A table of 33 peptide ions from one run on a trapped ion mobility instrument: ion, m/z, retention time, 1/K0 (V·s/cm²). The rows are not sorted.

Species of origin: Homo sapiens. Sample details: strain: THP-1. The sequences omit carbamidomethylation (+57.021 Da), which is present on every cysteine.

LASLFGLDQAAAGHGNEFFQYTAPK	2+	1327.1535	81.7	1.415
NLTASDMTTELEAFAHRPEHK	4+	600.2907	67.3	0.866
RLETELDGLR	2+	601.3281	32.1	0.925
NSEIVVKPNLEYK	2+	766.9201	37.2	1.093
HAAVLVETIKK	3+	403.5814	12.6	0.731
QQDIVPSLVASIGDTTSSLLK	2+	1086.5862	91.5	1.254
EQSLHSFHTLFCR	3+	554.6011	42.9	0.864
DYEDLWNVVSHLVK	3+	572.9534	91.6	0.859
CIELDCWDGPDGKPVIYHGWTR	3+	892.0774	70.6	0.976
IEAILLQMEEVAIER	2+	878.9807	87.8	1.101
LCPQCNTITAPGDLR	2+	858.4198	42.8	1.067
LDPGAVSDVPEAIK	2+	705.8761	53.9	1.008
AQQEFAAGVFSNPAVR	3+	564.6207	60.7	0.852
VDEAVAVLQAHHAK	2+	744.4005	20.9	1.088
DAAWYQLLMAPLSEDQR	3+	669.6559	93.0	0.928
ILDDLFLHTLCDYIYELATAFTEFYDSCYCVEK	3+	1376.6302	95.6	1.197
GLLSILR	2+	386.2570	65.8	0.749
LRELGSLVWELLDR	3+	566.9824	88.1	0.808
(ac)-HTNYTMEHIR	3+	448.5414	13.2	0.762
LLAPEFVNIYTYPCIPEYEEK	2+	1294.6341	86.7	1.379
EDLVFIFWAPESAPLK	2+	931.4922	91.9	1.119
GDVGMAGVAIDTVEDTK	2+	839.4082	65.8	1.054
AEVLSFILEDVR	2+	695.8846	86.5	1.002
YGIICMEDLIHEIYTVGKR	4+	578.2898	88.2	0.832
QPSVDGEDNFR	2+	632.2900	21.5	0.930
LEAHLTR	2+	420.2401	20.8	0.769
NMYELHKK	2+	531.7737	6.6	0.860
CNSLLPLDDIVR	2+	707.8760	76.4	0.992
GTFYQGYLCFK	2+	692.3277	69.3	0.976
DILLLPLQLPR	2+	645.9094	89.7	0.960
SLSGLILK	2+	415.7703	50.0	0.773
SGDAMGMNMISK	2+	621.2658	38.8	0.915
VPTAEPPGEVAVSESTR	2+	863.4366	36.2	1.063